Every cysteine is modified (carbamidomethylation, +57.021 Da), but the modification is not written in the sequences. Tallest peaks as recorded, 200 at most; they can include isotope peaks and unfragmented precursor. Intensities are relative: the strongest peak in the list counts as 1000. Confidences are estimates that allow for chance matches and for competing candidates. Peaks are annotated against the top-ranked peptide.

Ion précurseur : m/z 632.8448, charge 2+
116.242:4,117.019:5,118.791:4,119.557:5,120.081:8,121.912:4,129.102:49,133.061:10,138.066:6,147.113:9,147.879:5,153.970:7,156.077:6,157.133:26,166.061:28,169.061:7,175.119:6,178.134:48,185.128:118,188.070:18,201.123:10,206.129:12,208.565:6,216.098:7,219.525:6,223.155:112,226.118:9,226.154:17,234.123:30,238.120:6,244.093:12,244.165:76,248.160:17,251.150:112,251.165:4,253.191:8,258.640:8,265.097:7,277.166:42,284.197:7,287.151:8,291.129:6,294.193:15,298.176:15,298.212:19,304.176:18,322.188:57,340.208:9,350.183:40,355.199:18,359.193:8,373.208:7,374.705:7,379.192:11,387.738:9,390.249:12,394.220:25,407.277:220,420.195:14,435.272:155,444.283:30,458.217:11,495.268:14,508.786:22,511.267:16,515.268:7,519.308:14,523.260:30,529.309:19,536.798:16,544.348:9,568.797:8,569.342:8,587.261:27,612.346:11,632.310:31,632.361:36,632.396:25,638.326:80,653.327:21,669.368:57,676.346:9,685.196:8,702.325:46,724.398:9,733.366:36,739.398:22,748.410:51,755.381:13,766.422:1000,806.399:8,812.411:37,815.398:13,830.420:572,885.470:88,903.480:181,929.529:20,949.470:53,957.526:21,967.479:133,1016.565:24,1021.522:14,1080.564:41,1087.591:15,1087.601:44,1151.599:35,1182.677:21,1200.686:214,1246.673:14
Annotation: y1+ +K at 147.113 | y2+ +P at 244.165 | y3+ +E at 373.208 | y4+ +R at 529.309 | y5+ +M[Oxidation] at 676.346 | y6+ +G at 733.366 | y7+ +P at 830.420 | y8+ +H at 967.479 | y9+ +L at 1080.564 | y10+ +A at 1151.599 | b2+ +IA at 185.128 | b3+ +L at 298.212 | b4+ +H at 435.272 | b9+ at 1021.522 | b9++ at 511.267 | y1-H2O+ at 129.102 | y2-H2O+ at 226.154 | y3-H2O+ at 355.199 | y5-CH4SO+ at 612.346 | y6-CH4SO+ at 669.368 | y7-CH4SO+ at 766.422 | y7-H2O+ at 812.411 | y8-CH4SO+ at 903.480 | y8-H2O+ at 949.470 | y9-CH4SO+ at 1016.565 | y10-CH4SO+ at 1087.601 | b9-CH4SO+ at 957.526 | a2+ at 157.133 | a4+ at 407.277 | internal ALH at 322.188 | internal PGM[Oxidation]R at 458.217 | internal PGM[Oxidation]RE at 587.261
Candidate sequences:
* IALHPGM[Oxidation]REPK (99%)
Mods: oxidation on M7; Precursor mass error: -0.6 ppm; Matched intensity: 65%; Cleavages seen: 10 of 10; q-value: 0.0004; Organism: Caenorhabditis elegans; Peptide ends: one end was not made by the enzyme; Order not shown by the fragments: none

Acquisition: The biological material was derived from Caenorhabditis elegans. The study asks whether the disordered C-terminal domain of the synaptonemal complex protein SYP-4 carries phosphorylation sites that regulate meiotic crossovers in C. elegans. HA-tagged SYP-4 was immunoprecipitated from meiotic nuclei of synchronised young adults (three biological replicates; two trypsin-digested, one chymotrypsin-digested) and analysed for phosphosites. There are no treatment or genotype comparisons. Experimental condition: strain: syp-4::ha(ie29); gfp::cosa-1(meIs8); genotype: HA-tagged SYP-4, GFP-tagged COSA-1; material: meiotic nuclei from germline; time: young adult (48 hours after L1); medium: peptone-enriched nematode growth medium with E. coli OP50; treatment: bait: anti-HA antibody (SYP-4::HA); extract: anti-HA immunoprecipitation, in-gel digestion. The digesting enzyme was chymotrypsin.